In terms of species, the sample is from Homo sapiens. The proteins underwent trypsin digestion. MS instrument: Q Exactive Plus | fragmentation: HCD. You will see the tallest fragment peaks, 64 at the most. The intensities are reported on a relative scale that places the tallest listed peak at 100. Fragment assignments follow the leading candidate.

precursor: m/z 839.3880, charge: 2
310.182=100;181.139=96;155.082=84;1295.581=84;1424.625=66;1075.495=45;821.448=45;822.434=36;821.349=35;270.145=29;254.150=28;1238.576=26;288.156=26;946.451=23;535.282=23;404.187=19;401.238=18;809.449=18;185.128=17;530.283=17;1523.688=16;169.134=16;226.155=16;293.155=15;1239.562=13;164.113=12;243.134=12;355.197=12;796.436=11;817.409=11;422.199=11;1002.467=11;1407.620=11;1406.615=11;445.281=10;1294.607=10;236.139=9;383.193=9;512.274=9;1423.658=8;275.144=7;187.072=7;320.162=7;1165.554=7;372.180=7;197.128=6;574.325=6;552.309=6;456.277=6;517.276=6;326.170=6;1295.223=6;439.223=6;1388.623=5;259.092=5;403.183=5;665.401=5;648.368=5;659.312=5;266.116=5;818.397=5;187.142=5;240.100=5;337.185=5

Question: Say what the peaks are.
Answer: 155.082: b2 | 169.134: internal PV-CO | 185.128: y1 | 187.072: internal EG | 197.128: internal PV | 226.155: a3 | 236.139: b3-H2O | 254.150: b3 | 259.092: internal EE | 326.170: internal PVE | 355.197: a4 | 383.193: b4 | 422.199: b5-H2O | 445.281: y3 | 574.325: y4 | 817.409: y6 | 946.451: y7 | 1075.495: y8 | 1295.581: y10 | 1406.615: y11-H2O | 1407.620: y11-H2O 13C | 1424.625: y11 | 1523.688: y12

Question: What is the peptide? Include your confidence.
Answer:
1) GPVEGYEENEEFLR[Label:13C(6)15N(4)], probability 0.99

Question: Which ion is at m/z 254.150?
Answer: At m/z 254.150 the ion is b3, which denotes the first 3 residues (GPV), charge 1+.

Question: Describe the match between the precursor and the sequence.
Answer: Calculated m/z 839.3852 implies an error of +3.4 ppm.